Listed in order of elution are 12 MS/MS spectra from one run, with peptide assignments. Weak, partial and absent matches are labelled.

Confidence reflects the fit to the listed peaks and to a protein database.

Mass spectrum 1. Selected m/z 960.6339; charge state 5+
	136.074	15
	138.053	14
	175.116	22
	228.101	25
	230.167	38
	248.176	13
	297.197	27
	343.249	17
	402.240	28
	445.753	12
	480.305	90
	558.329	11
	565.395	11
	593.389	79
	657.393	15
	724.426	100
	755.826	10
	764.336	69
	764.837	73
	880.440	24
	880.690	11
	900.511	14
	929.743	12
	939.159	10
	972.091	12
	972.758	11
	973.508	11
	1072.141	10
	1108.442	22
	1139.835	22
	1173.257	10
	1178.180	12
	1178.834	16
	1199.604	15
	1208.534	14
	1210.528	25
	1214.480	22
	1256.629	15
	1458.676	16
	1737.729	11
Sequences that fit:
1) (+229.16)-IHIMPSM(+15.99)NPDGFEAVQK(+229.16)PDC(+57.02)YYSN(+0.98)GRENYNNYDLNR with an M+2 precursor 90%
Modifications: a TMT 6/10/11-plex tag on the N-terminus, oxidation on M7, a TMT 6/10/11-plex tag on K17, carbamidomethylation on C20 and deamidation on N24
Theoretical neutral mass: 4796.2100 Da
Share of listed intensity explained: 65%
Backbone bonds with an ion: 9 of 35
Protein: Carboxypeptidase M (Cpm, Q80V42)
Location: 119-154
Residues the ladder does not order: P5-K17, P18-D19, C20-N24, G25-D33, L34-N35
Assignments: 136.074: imm Y; 175.116: y1; 230.167: tag ion; 297.197: b3²⁺; 343.249: b1; 402.240: y3; 445.753: b6-H2O²⁺; 480.305: b2; 565.395: a3; 593.389: b3; 724.426: b4; 755.826: y12-NH3²⁺; 764.336: y12²⁺; 764.837: y12²⁺ iso1; 1108.442: y17²⁺; 1214.480: y19²⁺

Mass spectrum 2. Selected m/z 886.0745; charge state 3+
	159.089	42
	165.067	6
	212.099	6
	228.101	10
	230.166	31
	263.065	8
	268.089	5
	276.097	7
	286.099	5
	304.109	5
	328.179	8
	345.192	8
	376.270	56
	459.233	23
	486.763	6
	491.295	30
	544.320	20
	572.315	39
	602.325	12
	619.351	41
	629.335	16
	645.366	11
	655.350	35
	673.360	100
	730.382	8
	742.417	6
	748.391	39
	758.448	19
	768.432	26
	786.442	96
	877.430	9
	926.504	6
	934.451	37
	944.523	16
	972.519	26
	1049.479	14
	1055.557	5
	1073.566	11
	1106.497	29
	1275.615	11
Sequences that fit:
1) (+229.16)-DNLTLWTSDM(+15.99)QGDGEEQN(+0.98)K(+229.16) 99%
Modifications: a TMT 6/10/11-plex tag on the N-terminus, oxidation on M10, deamidation on N18 and a TMT 6/10/11-plex tag on K19
Theoretical neutral mass: 2655.2376 Da
Share of listed intensity explained: 92%
Backbone bonds with an ion: 16 of 18
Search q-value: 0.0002
Protein: 14-3-3 protein epsilon (Ywhae, P62259)
Location: 226-244
Residues the ladder does not order: S8-D9, M10-Q11
Assignments: 159.089: imm W; 230.166: tag ion; 263.065: int DM(+15.99); 276.097: int M(+15.99)Q; 286.099: int TSD-H2O; 304.109: int TSD; 345.192: b1; 376.270: y1; 459.233: b2; 491.295: y2; 544.320: a3; 572.315: b3; 602.325: y3-NH3; 619.351: y3; 645.366: a4; 655.350: b4-H2O; 673.360: b4; 730.382: y4-H2O; 748.391: y4; 758.448: a5; 768.432: b5-H2O; 786.442: b5; 877.430: y5; 934.451: y6; 944.523: a6; 972.519: b6; 1049.479: y7; 1055.557: b7-H2O; 1073.566: b7; 1106.497: y8; 1275.615: b9

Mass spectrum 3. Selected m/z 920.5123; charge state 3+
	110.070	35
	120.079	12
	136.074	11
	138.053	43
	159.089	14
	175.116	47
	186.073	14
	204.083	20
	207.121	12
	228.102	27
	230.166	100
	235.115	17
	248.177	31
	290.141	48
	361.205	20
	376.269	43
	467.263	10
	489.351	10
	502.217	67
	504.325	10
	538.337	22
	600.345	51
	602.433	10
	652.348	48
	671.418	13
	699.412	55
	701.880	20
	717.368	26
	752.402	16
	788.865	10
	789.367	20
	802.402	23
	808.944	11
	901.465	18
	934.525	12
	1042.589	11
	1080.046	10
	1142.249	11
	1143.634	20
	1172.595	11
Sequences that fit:
1) (+229.16)-MIQDGK(+229.16)GDVTITNDGAT(-18.01)ILK(+229.16) 50%
2) (+229.16)-MIQDGK(+229.16)GDVTITND(-18.01)GATILK(+229.16) 30%
3) (+229.16)-MIQDGK(+229.16)GDVTIT(-18.01)NDGATILK(+229.16) 5%
Protein: T-complex protein 1 subunit delta (Cct4, P80315)
Location: 60-79
Assignments for the leading candidate: 230.166: tag ion; 361.205: b1; 376.269: y1; 489.351: y2; 602.433: y3; 652.348: b8²⁺; 701.880: b9²⁺; 717.368: b4; 752.402: b10²⁺; 808.944: b11²⁺; 1042.589: y8; 1143.634: y9

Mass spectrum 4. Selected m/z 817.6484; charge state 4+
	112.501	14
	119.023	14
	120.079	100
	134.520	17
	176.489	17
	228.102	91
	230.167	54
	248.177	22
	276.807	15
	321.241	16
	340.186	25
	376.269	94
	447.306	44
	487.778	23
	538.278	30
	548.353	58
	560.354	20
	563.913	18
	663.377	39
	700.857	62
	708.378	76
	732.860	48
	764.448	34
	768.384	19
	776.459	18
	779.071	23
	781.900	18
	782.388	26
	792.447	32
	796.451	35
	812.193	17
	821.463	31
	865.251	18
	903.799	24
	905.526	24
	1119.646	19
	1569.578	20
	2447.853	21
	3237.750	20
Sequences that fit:
1) (+229.16)-HTGPGILSM(+15.99)AN(+0.98)AGPNTN(+0.98)GSQFFIC(+57.02)TAK(+229.16) 35%
2) (+229.16)-HTGPGILSM(+15.99)ANAGPN(+0.98)TN(+0.98)GSQFFIC(+57.02)TAK(+229.16) 30%
3) (+229.16)-HTGPGILSM(+15.99)AN(+0.98)AGPN(+0.98)TNGSQFFIC(+57.02)TAK(+229.16) 5%
4) (+229.16)-HTGPGILSM(+15.99)ANAGPNTN(+0.98)GSQ(+0.98)FFIC(+57.02)TAK(+229.16) 5%
5) something unlisted 25%
Protein: Peptidyl-prolyl cis-trans isomerase A (Ppia, P17742)
Location: 92-118
Assignments for the leading candidate: 120.079: imm F; 230.167: tag ion; 340.186: b5²⁺; 376.269: y1; 447.306: y2; 487.778: b8-H2O²⁺; 548.353: y3; 708.378: y4; 764.448: a6; 792.447: b6; 821.463: y5; 905.526: b7

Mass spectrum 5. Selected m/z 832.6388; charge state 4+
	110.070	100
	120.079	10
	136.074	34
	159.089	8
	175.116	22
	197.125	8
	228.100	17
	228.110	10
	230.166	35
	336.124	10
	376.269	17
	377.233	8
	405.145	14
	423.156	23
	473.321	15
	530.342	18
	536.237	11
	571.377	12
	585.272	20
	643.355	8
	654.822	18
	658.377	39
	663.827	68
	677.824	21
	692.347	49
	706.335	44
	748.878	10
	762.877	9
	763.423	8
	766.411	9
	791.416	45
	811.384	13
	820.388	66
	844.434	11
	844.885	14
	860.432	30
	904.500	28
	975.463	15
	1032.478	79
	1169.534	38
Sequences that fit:
1) (+229.16)-FWEVIS(-18.01)DEHGIDPTGTYHGDSDLQLER 50%
2) (+229.16)-FWEVISD(-18.01)EHGIDPTGTYHGDSDLQLER 25%
3) (+229.16)-FWEVISDE(-18.01)HGIDPTGTYHGDSDLQLER 15%
Assignments for the leading candidate: 110.070: imm H; 120.079: imm F; 136.074: imm Y; 159.089: imm W; 175.116: y1; 230.166: tag ion; 377.233: b1; 585.272: y10²⁺; 658.377: y5; 677.824: b9²⁺; 692.347: b3; 706.335: b10²⁺; 762.877: b11²⁺; 763.423: a4; 791.416: b4; 811.384: b12-H2O²⁺; 820.388: b12²⁺; 844.885: y15²⁺; 860.432: y7; 904.500: b5; 975.463: y8; 1032.478: y9; 1169.534: y10

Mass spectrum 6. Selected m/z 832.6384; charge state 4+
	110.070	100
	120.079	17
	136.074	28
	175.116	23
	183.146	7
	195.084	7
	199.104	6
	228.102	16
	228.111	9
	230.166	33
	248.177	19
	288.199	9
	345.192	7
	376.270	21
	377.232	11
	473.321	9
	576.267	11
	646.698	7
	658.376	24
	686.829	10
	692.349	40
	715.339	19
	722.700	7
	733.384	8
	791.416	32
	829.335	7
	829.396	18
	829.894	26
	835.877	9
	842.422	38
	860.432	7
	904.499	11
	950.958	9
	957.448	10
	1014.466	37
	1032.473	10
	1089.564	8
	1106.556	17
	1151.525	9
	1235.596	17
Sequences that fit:
1) (+229.16)-FWEVISDEHGIDPTGTYHGDS(-18.01)DLQLER 50%
2) (+229.16)-FWEVISDEHGIDPTGTYHGDSD(-18.01)LQLER 25%
3) (+229.16)-FWEVISDEHGIDPTGTYHGD(-18.01)SDLQLER 10%
Assignments for the leading candidate: 110.070: imm H; 120.079: imm F; 136.074: imm Y; 175.116: y1; 195.084: int HG; 199.104: int PT; 230.166: tag ion; 377.232: b1; 576.267: y10²⁺; 658.376: y5; 686.829: b9²⁺; 692.349: b3; 715.339: b10²⁺; 791.416: b4; 829.396: b12²⁺; 829.894: b12²⁺ iso1; 835.877: y15²⁺; 842.422: y7; 904.499: b5; 957.448: y8; 1014.466: y9; 1106.556: b7; 1151.525: y10; 1235.596: b8

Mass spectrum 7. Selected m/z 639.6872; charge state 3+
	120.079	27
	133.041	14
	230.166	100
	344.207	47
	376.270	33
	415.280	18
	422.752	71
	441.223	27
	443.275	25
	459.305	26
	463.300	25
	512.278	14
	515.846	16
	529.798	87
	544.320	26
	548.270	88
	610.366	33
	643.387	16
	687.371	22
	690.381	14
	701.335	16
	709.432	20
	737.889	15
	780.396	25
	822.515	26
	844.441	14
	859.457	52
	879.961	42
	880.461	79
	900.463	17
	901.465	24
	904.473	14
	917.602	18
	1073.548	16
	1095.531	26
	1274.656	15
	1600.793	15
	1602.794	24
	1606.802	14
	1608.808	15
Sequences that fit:
1) (+229.16)-NVTVTDVDIVFSK(+229.16) and a sodium ion in place of a proton (+21.982 Da), position not fixed by the fragments 90%
Protein: Tubulin polymerization-promoting protein (Tppp, Q7TQD2)
Location: 89-101
Assignments: 120.079: imm F; 230.166: tag ion; 344.207: b1; 376.270: y1; 415.280: a2; 443.275: b2; 463.300: y2; 529.798: y7²⁺; 544.320: b3; 610.366: y3; 643.387: b4; 687.371: y10²⁺; 709.432: y4; 737.889: y11²⁺; 822.515: y5; 859.457: b6; 1095.531: b8; 1274.656: y9

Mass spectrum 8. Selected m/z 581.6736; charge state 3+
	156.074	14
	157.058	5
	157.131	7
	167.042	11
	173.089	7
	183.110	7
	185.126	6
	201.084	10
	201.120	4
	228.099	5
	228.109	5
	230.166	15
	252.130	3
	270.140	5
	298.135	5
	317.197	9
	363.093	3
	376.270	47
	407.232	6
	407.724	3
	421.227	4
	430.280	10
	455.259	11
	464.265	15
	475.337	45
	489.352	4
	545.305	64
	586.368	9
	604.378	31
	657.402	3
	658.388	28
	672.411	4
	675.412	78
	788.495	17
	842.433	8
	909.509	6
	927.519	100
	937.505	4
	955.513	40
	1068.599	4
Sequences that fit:
1) (+229.16)-SLDLDS(-18.01)IIAEVK(+229.16) 55%
2) (+229.16)-SLDLD(-18.01)SIIAEVK(+229.16) 30%
Assignments for the leading candidate: 157.131: int IA-CO; 173.089: int AE-CO; 183.110: int S(-18.01)I; 185.126: int IA; 201.084: int AE; 230.166: tag ion; 298.135: int LDS(-18.01); 317.197: b1; 376.270: y1; 430.280: b2; 475.337: y2; 545.305: b3; 586.368: y3-H2O; 604.378: y3; 657.402: y4-H2O; 658.388: b4; 675.412: y4; 788.495: y5; 842.433: b6; 927.519: a7; 937.505: b7-H2O; 955.513: b7; 1068.599: b8

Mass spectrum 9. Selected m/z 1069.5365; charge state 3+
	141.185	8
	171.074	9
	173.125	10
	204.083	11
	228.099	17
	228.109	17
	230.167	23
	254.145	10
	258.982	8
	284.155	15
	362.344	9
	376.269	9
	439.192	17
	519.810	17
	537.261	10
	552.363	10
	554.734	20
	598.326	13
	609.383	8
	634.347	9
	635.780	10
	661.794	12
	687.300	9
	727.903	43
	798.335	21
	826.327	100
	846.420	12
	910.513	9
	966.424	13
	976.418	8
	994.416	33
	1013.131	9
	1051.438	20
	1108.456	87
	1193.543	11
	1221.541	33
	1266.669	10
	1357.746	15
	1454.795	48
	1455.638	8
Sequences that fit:
1) (+229.16)-FC(+57.02)C(+57.02)EPAGGLTSLTEPPK(+229.16)GPGFGVQ(+0.98)AGL 75%
2) something unlisted 25%
Assignments: 230.167: tag ion; 537.261: b2; 552.363: int PPK(+229.16); 609.383: int PPK(+229.16)G; 727.903: y13²⁺; 798.335: a4; 826.327: b4; 846.420: y9; 966.424: a6; 994.416: b6; 1051.438: b7; 1108.456: b8; 1193.543: a9; 1221.541: b9; 1357.746: y12; 1454.795: y13

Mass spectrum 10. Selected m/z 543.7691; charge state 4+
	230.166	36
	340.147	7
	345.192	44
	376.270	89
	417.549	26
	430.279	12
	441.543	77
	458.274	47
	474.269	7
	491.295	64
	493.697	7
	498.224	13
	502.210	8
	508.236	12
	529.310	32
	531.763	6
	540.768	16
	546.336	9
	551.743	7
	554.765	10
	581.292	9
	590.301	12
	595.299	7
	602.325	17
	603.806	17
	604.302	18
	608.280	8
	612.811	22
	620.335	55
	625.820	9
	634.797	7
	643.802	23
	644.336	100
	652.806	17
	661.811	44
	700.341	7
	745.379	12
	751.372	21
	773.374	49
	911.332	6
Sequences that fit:
1) (+229.16)-DLADELALVDVMEDK(+229.16) with a calcium ion in place of two protons (+37.947 Da) (unlocalised) 90%
Protein: L-lactate dehydrogenase A chain (Ldha, P06151)
Location: 43-57
Assignments: 230.166: tag ion; 345.192: b1; 376.270: y1; 430.279: a2; 458.274: b2; 474.269: y2-NH3; 491.295: y2; 493.697: y6-NH3²⁺; 502.210: y6²⁺; 529.310: b3; 551.743: y7²⁺; 602.325: y3-H2O; 608.280: y8²⁺; 620.335: y3; 634.797: y9-H2O²⁺; 643.802: y9²⁺; 644.336: b4; 700.341: y10²⁺; 745.379: a5; 751.372: y4; 773.374: b5

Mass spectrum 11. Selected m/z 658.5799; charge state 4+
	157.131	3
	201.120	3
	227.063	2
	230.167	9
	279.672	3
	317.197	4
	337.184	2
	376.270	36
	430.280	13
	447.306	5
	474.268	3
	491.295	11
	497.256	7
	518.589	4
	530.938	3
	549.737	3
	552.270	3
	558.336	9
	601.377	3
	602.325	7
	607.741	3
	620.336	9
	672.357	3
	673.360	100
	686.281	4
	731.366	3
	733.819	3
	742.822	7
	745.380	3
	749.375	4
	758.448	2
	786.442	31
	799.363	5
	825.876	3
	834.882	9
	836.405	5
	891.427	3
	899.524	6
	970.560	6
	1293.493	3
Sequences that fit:
1) (+229.16)-SLQDIIAILGM(+15.99)DELSEEDK(+229.16) with a calcium ion in place of two protons (+37.947 Da); the site is not settled 90%
Protein: ATP synthase F(1) complex catalytic subunit beta, mitochondrial (Atp5f1b, P56480)
Location: 433-451
Assignments: 201.120: int LS; 230.167: tag ion; 317.197: b1; 376.270: y1; 430.280: b2; 474.268: y2-NH3; 491.295: y2; 549.737: y7-H2O²⁺; 558.336: b3; 602.325: y3-H2O; 607.741: y8-NH3²⁺; 620.336: y3; 673.360: b4; 731.366: y4-H2O; 749.375: y4; 758.448: a5; 786.442: b5; 836.405: y5; 899.524: b6; 970.560: b7

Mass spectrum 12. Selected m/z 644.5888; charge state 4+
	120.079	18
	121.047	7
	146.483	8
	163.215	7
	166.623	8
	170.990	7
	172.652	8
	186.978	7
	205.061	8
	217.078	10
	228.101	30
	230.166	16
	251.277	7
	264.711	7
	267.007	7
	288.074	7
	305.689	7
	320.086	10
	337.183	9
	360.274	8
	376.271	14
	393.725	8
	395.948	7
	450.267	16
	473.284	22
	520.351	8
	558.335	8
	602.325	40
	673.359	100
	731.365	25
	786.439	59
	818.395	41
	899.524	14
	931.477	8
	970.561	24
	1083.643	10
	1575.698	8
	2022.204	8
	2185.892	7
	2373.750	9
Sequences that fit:
1) (+229.16)-SLQDIIAILGM(+15.99)DELSEED(-18.01)K(+229.16) 90%
Modifications: a TMT 6/10/11-plex tag on the N-terminus, oxidation on M11, dehydration on D18 and a TMT 6/10/11-plex tag on K19
Theoretical neutral mass: 2574.3504 Da
Share of listed intensity explained: 65%
Backbone bonds with an ion: 12 of 18
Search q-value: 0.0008
Protein: ATP synthase F(1) complex catalytic subunit beta, mitochondrial (Atp5f1b, P56480)
Location: 433-451
Residues the ladder does not order: S1-Q3, L9-E13
Assignments: 205.061: int GM(+15.99); 217.078: int SE; 230.166: tag ion; 320.086: int GM(+15.99)D; 376.271: y1; 473.284: y2; 558.335: b3; 602.325: y3; 673.359: b4; 731.365: y4; 786.439: b5; 818.395: y5; 899.524: b6; 931.477: y6; 970.561: b7; 1083.643: b8

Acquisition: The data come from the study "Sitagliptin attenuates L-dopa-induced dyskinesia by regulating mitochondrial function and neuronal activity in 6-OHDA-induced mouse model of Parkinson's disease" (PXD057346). Sample origin: Mus musculus. Experimental condition: run type: fraction series; material: striatum; mixed conditions: vehicle + L-dopa and sitagliptin + L-dopa; fraction: fraction 05. Enzyme used for proteolysis: trypsin. Setup: Orbitrap Exploris 240, HCD.